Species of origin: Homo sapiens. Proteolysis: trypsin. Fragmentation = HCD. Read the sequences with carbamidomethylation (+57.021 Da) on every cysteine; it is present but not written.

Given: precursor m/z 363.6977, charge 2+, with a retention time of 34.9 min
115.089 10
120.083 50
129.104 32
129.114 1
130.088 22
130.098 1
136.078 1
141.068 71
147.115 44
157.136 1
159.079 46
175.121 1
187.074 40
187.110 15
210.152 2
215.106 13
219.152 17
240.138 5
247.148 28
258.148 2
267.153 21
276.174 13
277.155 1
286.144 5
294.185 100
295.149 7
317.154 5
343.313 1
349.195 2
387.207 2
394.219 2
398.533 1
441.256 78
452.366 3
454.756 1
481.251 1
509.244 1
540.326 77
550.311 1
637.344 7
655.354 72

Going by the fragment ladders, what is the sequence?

The precursor is at m/z 363.6977, its charge is 2+, and its neutral mass is 725.381 Da.

The y ladder begins at 19.018 (water plus a proton) and is read from the C-terminus:
y1 147.115: +128.097 = K
y2 294.185: +147.070 = F
y3 441.256: +147.071 = F
y4 540.326: +99.070 = V
y5 655.354: +115.028 = possibly D
Subtracting the last y ion from MH+: 71.03 = A

Starting from a proton (1.007), the b series reads from the N-terminus:
b ion 187.074: +186.067 = possibly W, or A + D, or E + G
b ion 286.144: +99.070 = V
The last b ion falls 422.23 short of MH+ minus water, which corresponds to a gap that this step does not resolve

The steps fix A[gap 115.028]VFFK, where a mass stands for residues that they leave open.

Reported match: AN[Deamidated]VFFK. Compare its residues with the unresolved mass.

115.028 = N[Deamidated] (calculated 115.027)
The peptide's calculated mass is 725.375 Da.

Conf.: 0.99
Assigned peaks: immonium F (120.083), y1-H2O (129.104), y1-NH3 (130.088), y1 (147.115), a2 (159.079), b2 (187.074), internal N[Deamidated]V-CO (187.110), internal N[Deamidated]V (215.106), internal VF-CO (219.152), internal VF (247.148), a3 (258.148), internal FF-CO (267.153), y2-H2O (276.174), y2-NH3 (277.155), b3 (286.144), y2 (294.185), internal FF (295.149), internal VFF (394.219), y3 (441.256), internal N[Deamidated]VFF (509.244), y4 (540.326), y5 (655.354)